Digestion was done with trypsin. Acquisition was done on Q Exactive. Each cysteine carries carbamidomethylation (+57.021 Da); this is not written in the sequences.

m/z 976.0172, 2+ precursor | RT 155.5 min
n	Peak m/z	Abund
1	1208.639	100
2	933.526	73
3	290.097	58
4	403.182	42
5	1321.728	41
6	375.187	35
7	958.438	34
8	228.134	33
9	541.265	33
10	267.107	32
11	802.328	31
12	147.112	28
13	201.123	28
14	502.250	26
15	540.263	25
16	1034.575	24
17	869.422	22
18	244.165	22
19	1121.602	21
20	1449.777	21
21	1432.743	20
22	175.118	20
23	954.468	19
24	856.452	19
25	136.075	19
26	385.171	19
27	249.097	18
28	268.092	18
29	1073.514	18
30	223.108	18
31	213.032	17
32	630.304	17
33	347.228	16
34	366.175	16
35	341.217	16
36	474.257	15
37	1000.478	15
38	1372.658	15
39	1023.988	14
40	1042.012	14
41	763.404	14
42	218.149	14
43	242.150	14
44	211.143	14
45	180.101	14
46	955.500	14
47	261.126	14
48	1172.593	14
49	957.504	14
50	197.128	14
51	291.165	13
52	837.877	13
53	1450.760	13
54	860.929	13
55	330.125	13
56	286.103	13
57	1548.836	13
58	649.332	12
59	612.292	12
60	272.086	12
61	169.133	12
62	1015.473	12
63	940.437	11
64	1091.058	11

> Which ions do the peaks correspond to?
y(1) at 147.11; int IS at 201.12; int VQ at 228.13; int QI at 242.15; b(3)-H2O at 272.09; b(3) at 290.10; int IVQ at 341.22; y(3) at 347.23; a(4) at 375.19; b(4)-H2O at 385.17; b(4) at 403.18; a(5) at 474.26; b(5) at 502.25; b(6)-H2O at 612.29; b(6) at 630.30; y(9) at 933.53; b(10)-H2O at 1000.48; y(10) at 1034.58; y(11) at 1121.60; y(12) at 1208.64; y(13) at 1321.73; b(14)-H2O at 1372.66; y(14)-NH3 at 1432.74; y(14) at 1449.78; y(15) at 1548.84

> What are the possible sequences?
SSDIVQISSTPTSSTLSIK
Reliability: almost certain